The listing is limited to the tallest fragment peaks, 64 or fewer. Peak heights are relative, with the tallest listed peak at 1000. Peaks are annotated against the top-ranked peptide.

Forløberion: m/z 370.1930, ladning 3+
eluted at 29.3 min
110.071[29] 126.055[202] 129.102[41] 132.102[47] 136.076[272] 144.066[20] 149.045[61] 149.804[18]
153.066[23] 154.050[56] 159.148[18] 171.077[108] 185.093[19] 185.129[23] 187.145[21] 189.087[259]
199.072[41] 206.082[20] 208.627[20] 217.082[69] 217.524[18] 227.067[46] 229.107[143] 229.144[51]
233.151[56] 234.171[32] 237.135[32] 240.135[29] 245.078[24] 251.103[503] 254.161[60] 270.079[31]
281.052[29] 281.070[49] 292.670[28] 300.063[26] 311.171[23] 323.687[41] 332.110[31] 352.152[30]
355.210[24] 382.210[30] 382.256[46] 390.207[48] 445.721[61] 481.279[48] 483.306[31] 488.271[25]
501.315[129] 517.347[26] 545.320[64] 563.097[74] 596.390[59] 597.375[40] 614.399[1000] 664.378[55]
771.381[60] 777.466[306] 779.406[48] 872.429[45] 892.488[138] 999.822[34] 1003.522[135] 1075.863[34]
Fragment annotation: 132.102 -> y1 | 136.076 -> imm Y | 189.087 -> a2 | 199.072 -> b2-18 | 217.082 -> b2 | 227.067 -> int. ED-18 | 233.151 -> y2 | 245.078 -> int. ED | 254.161 -> int. PR | 332.110 -> b3 | 382.256 -> int. PRK | 483.306 -> int. PRKT | 517.347 -> y4 | 545.320 -> int. YPRK | 596.390 -> y5-18 | 597.375 -> y5-17 | 614.399 -> y5 | 777.466 -> y6 | 892.488 -> y7 | 1003.522 -> y8-18
Peptide matches:
- SEDYPRKTI	very strong
Elemental formula: C48H77N13O17
Theoretical neutral mass: 1107.5560 Da
Mass error: +1.0 ppm
Backbone bonds with an ion: 6 of 8
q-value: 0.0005
Stretches of unproven order: S1-E2, R6-K7

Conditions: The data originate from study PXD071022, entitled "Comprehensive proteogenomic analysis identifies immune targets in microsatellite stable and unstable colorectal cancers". Organism of origin: Homo sapiens. Sample details: material: primary tumor tissue (large intestine); clinical group: mucinous adenocarcinoma; extract: HLA class I peptides (W6/32 immunoprecipitation). The experiment did not involve protease digestion of the sample. Measured on Orbitrap Ascend.